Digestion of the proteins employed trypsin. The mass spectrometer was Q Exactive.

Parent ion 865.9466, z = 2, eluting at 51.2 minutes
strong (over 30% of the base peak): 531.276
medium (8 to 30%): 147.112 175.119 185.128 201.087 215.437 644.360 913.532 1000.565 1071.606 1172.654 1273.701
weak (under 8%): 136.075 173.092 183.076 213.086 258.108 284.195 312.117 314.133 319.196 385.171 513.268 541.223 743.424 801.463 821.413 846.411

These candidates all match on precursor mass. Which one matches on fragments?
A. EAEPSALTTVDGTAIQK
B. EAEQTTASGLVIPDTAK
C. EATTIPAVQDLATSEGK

EAEQTTASGLVIPDTAK, choice B.

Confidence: 99%
Annotated peaks: 147.112 y1, 173.092 a2, 183.076 b2-H2O, 201.087 b2, 213.086 int PD, 258.108 int EQ, 312.117 b3-H2O, 314.133 int PDT, 319.196 y3, 385.171 int PDTA, 513.268 y5-H2O, 531.276 y5, 541.223 b5-H2O, 644.360 y6, 743.424 y7, 913.532 y9, 1000.565 y10, 1071.606 y11, 1172.654 y12, 1273.701 y13